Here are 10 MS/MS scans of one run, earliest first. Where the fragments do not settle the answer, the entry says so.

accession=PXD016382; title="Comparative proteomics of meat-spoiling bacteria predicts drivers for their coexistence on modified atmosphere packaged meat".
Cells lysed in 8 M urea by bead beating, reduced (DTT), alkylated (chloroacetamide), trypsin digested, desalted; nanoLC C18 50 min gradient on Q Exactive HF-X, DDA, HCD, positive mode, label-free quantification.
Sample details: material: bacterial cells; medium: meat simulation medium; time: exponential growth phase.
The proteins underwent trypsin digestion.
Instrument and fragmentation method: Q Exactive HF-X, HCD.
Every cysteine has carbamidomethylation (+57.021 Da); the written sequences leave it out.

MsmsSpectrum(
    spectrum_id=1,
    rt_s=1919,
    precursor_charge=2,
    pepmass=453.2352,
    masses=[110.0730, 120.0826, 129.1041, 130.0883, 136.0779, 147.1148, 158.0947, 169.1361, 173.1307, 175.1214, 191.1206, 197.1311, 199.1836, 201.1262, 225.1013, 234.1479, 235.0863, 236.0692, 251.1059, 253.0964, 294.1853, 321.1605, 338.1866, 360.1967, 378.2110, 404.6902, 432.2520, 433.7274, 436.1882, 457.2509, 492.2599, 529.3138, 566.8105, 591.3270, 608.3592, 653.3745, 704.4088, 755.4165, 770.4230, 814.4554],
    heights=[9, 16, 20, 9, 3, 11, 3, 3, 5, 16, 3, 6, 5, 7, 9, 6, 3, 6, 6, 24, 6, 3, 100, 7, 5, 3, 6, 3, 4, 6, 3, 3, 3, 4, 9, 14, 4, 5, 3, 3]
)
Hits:
- DHPVYFK, very strong, 99%
Molecular formula: C44H60N10O11
Monoisotopic mass: 904.4443 Da
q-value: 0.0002
Protein: CDP-glycerol glycerophosphotransferase family protein (RAK27_01415, A0AAW9JLN7)
Annotation:
Imm-H 110.07
Imm-F 120.08
y(1)-H2O 129.10
y(1)-NH3 130.09
Imm-Y 136.08
y(1) 147.11
a(2) 225.10
b(2)-H2O 235.09
b(2) 253.10
y(2) 294.19
internal PVY 360.20
y(3) 457.25
y(5) 653.37

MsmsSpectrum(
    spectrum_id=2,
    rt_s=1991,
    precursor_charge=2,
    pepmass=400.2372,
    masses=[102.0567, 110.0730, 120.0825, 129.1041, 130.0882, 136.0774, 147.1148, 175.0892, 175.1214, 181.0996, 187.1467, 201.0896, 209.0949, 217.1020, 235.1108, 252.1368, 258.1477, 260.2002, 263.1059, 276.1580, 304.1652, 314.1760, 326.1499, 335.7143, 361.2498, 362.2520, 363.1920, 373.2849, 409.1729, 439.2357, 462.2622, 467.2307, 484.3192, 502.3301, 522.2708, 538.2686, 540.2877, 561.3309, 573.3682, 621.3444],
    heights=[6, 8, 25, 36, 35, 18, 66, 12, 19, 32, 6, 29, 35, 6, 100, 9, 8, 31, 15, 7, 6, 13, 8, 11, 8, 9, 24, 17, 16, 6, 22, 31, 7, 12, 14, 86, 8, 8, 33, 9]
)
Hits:
- EPAEIIK, very strong, 99%
Molecular formula: C36H62N8O12
Monoisotopic mass: 798.4487 Da
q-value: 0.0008
Annotation:
a(1) 102.06
y(1)-H2O 129.10
y(1)-NH3 130.09
y(1) 147.11
b(2)-H2O 209.09
y(2) 260.20
internal AEI 314.18
y(6)++ 335.71
y(3) 373.28
b(4)-H2O 409.17
y(4)-H2O 484.32
y(4) 502.33
y(5) 573.37
Further peaks fit a co-eluting peptide: TSHITVVVSEK [z=3] - y(2) 276.16, b(3) 326.15, y(3) 363.19, b(4) 439.24, y(4) 462.26, b(5) 540.29, y(5) 561.33

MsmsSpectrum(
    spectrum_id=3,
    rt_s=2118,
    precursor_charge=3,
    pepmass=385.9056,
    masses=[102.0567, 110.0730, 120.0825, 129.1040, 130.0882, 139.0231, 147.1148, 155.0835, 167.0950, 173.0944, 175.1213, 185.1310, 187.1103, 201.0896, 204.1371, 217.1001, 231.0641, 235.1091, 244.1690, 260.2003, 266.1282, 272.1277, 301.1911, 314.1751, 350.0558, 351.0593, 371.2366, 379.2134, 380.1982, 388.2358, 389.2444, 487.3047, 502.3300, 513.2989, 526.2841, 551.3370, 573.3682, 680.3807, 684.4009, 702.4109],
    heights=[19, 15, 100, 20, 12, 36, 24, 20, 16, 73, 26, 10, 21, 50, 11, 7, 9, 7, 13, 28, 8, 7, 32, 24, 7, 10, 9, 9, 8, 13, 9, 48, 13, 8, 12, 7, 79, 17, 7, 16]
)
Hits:
- LQAELANIRK, weak, 55%
Annotation:
y(1)-NH3 130.09
y(1) 147.11
y(5)++ 301.19
y(9)-NH3++ 513.30

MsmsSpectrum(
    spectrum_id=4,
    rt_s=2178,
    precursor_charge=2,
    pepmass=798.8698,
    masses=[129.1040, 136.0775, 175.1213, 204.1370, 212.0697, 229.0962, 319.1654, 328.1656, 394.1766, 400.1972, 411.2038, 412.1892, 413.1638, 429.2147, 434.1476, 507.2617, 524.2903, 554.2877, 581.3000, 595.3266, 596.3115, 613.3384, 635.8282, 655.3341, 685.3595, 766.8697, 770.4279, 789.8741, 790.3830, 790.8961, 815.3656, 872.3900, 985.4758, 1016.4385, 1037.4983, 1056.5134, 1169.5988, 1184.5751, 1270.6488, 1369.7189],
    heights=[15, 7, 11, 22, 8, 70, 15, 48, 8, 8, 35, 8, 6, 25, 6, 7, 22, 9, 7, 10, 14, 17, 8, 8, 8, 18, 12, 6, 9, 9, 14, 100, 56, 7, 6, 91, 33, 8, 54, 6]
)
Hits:
- M(+15.99)AGHFNAGDVYVDGK, strong, 90%
Molecular formula: C69H101N19O23S
Monoisotopic mass: 1595.7038 Da
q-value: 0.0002
Protein: Ribonuclease J (rnj, A0AAW9K8Y8)
Annotation:
y(1)-H2O 129.10
Imm-Y 136.08
y(2) 204.14
y(3) 319.17
b(4) 413.16
y(5) 581.30
prec-CH4SO++ 766.87
b(10) 1016.44
y(10) 1037.50
y(11) 1184.58

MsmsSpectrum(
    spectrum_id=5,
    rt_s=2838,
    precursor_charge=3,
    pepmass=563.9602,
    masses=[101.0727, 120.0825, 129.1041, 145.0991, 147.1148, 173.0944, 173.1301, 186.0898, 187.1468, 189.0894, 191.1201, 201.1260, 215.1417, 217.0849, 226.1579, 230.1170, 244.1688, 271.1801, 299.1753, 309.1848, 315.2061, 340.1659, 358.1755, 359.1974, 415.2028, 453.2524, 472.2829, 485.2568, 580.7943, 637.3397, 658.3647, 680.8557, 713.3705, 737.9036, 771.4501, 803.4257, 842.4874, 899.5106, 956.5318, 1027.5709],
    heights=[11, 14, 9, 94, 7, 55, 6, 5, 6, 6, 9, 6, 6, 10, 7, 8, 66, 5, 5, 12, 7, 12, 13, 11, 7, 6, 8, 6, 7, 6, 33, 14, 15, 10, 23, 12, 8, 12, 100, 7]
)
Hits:
- TDISIDEIGHATVYR, strong, 90%
Molecular formula: C73H116N20O26
Monoisotopic mass: 1688.8370 Da
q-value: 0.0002
Protein: EbsA family protein (RAK27_17725, A0AAW9KED2)
Annotation:
a(2) 189.09
b(2) 217.08
y(10)++ 580.79
y(11)++ 637.34
y(12)++ 680.86
y(7) 803.43
Further peaks fit a co-eluting peptide: TAGGAIWLDPK [z=2] - y(1) 147.11, b(2) 173.09, b(3) 230.12, y(2) 244.17, b(5) 358.18, y(3) 359.20, y(4) 472.28, y(5) 658.36, y(6) 771.45, y(7) 842.49, y(8) 899.51, y(9) 956.53, y(10) 1027.57

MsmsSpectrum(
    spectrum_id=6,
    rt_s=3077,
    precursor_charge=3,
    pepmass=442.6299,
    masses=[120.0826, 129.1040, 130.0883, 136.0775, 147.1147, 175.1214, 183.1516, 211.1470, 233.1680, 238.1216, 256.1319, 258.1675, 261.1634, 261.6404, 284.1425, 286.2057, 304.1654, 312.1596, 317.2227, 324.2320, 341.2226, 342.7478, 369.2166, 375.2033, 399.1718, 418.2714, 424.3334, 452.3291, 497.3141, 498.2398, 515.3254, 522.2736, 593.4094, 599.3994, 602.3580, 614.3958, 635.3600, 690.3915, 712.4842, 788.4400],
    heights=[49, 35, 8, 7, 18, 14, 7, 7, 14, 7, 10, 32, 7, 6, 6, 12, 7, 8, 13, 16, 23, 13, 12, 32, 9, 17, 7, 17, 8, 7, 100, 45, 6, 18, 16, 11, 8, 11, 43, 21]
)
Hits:
- FLKPILVPTGIK, very strong, 99%
Molecular formula: C66H112N14O14
Monoisotopic mass: 1324.8482 Da
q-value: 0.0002
Protein: dUTP diphosphatase (RAK27_03495, A0AAW9JQG0)
Annotation:
Imm-F 120.08
y(1)-H2O 129.10
y(1)-NH3 130.09
y(1) 147.11
internal PI-CO 183.15
internal PI 211.15
a(2) 233.17
internal PTG-H2O 238.12
internal PTG 256.13
y(5)++ 258.17
b(2) 261.16
y(3) 317.22
internal PIL 324.23
internal PTGI 369.22
y(4) 418.27
internal LKPI 452.33
y(5)-H2O 497.31
y(5) 515.33
b(5) 599.40
y(6) 614.40
b(6) 712.48

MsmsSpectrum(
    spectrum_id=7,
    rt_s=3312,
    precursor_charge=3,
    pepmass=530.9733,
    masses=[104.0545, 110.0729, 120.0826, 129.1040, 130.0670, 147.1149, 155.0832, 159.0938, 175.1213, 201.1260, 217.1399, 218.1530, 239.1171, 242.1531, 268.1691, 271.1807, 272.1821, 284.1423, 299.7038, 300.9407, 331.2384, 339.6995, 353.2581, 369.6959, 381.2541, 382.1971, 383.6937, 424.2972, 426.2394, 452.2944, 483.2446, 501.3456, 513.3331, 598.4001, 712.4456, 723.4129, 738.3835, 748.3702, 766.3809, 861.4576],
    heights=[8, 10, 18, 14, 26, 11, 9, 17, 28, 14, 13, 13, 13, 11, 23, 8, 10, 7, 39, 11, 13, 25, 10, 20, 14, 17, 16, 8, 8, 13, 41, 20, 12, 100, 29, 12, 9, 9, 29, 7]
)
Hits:
- MIHTPWLNPGLLAK, very strong, 99%
Molecular formula: C75H119N19O17S
Monoisotopic mass: 1589.8752 Da
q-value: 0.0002
Protein: Amidohydrolase (RAK27_16275, A0AAW9K6H0)
Annotation:
Imm-M 104.05
Imm-H 110.07
y(1)-H2O 129.10
y(1) 147.11
internal PG 155.08
Imm-W 159.09
y(2)-NH3 201.13
a(2) 217.14
y(2) 218.15
internal HT 239.12
internal PGL 268.17
internal PW 284.14
y(6)++ 299.70
y(3) 331.24
internal PGLL 381.25
b(3) 382.20
b(6)++ 383.69
internal PGLLA 452.29
b(4) 483.24
y(5) 501.35
y(6) 598.40
y(7) 712.45
a(6) 738.38
b(6)-H2O 748.37
b(6) 766.38
b(7)-H2O 861.46

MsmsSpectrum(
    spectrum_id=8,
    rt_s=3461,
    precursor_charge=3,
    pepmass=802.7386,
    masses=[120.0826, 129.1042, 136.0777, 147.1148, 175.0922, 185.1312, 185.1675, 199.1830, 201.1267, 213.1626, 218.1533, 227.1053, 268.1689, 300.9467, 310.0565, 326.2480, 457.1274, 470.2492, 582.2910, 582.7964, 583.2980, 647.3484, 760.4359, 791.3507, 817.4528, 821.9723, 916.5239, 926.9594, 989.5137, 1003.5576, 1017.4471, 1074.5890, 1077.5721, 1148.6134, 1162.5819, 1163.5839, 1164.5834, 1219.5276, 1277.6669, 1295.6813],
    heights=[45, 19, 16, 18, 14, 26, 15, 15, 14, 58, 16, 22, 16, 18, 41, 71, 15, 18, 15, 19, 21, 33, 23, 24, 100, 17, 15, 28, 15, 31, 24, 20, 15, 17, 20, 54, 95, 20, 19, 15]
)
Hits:
- AMPAVCFTDPELASVGLTQAEAK, strong, 90%
Molecular formula: C104H168N26O35S2
Monoisotopic mass: 2405.1607 Da
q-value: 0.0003
Annotation:
Imm-F 120.08
y(1)-H2O 129.10
y(1) 147.11
a(2) 175.09
y(2)-NH3 201.13
y(2) 218.15
internal PAV 268.17
b(5) 470.25
y(6) 647.35
y(7) 760.44
y(8) 817.45
y(9) 916.52
y(10) 1003.56
y(11) 1074.59
b(11) 1219.53

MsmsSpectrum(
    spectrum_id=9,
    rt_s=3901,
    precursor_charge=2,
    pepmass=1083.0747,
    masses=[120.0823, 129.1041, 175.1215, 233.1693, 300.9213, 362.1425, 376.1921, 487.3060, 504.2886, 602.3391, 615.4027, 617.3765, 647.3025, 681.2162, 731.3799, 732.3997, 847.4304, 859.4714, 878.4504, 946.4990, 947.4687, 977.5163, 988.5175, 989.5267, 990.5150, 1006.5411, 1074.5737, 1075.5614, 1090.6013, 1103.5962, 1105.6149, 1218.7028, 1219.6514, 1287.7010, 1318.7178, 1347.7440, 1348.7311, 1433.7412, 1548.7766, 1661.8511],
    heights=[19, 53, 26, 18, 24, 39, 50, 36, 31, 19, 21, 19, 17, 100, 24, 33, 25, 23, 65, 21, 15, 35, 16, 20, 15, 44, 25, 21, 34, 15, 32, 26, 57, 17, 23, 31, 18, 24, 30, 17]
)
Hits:
- KLFDLDDVELVFEDQALR, very strong, 99%
Molecular formula: C98H153N23O32
Monoisotopic mass: 2164.1052 Da
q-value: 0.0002
Protein: ATP-dependent Clp protease ATP-binding subunit ClpX (clpX, A0AAW9K002)
Annotation:
Imm-F 120.08
y(1) 175.12
internal LFD 376.19
y(4) 487.31
b(4) 504.29
y(5) 602.34
b(5) 617.38
y(6) 731.38
b(6) 732.40
b(7) 847.43
y(7) 878.45
b(8) 946.50
y(8) 977.52
prec-NH3++ 1074.57
y(9) 1090.60
y(10) 1219.65
b(11) 1287.70
y(11) 1318.72
y(12) 1433.74
y(13) 1548.78
y(14) 1661.85

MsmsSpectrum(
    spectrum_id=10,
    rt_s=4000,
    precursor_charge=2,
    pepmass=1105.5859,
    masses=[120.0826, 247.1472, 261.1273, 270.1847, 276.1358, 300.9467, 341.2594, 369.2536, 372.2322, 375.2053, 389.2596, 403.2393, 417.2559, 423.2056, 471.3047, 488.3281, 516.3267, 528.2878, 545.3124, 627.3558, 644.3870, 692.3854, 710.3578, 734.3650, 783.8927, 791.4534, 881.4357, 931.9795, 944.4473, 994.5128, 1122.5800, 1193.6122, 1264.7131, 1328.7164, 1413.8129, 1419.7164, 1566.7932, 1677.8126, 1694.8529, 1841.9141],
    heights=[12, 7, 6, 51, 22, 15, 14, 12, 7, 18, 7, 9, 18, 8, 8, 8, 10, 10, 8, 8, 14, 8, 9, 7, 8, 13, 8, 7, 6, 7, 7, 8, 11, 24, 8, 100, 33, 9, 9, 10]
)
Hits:
- VGIVFQFPEAQLFEETVEK, very strong, 99%
Molecular formula: C104H156N22O31
Monoisotopic mass: 2209.1307 Da
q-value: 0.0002
Protein: Energy-coupling factor transporter ATP-binding protein EcfA2 (RAK27_12345, A0AAW9JVX3)
Annotation:
Imm-F 120.08
internal VF 247.15
b(3) 270.18
internal FQ 276.14
a(4) 341.26
b(4) 369.25
internal VFQ 375.21
internal GIVF 417.26
internal FQF 423.21
a(5) 488.33
b(5) 516.33
b(6)-NH3 627.36
b(6) 644.39
y(12)++ 710.36
y(6) 734.37
y(13)++ 783.89
b(7) 791.45
y(7) 881.44
y(8) 994.51
y(9) 1122.58
y(10) 1193.61
y(12) 1419.72
y(13) 1566.79
y(14)-NH3 1677.81
y(14) 1694.85
y(15) 1841.91